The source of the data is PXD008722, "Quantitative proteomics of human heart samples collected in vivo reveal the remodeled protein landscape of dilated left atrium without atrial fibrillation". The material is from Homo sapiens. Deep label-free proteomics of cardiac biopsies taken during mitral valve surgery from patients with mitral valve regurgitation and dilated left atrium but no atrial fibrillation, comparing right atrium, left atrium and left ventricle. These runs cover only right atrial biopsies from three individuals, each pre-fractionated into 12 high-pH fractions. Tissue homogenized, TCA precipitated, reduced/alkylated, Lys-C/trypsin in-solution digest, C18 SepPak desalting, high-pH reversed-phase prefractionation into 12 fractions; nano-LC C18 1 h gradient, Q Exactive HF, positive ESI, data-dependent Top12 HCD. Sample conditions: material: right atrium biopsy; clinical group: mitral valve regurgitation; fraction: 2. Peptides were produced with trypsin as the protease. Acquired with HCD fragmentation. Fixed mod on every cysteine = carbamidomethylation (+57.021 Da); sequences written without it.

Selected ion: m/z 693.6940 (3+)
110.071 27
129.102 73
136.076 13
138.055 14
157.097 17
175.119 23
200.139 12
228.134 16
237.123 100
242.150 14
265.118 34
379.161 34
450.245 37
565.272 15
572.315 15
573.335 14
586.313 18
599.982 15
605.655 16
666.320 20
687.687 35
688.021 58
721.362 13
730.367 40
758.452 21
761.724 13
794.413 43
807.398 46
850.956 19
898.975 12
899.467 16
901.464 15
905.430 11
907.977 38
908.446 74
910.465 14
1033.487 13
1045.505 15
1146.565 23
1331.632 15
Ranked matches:
1. TYNLKKGQTHTLEDFQR | 0.99
Modifications: none
Precursor mass error: +2.7 ppm
Share of listed intensity explained: 74%
Bond coverage: 11 of 16
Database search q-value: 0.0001
Order taken from the database: T1-Y2, G7-T9, L12-E13, F15-Q16
Peaks accounted for: 175.119 y1 | 450.245 y3 | 565.272 y4 | 807.398 y6 | 908.446 y7 | 1045.505 y8 | 1331.632 y11 | 666.320 y11^2 | 730.367 y12^2 | 794.413 y13^2 | 850.956 y14^2 | 907.977 y15^2 | 605.655 y15^3 | 265.118 b2 | 379.161 b3 | 586.313 b10^2 | 721.362 y12-18^2 | 898.975 y15-18^2 | 899.467 y15-17^2 | 237.123 a2 | 687.687 precursor-18^3 | 688.021 precursor-17^3 | 200.139 internal-NL-28 | 228.134 internal-NL | 110.071 Imm-H | 136.076 Imm-Y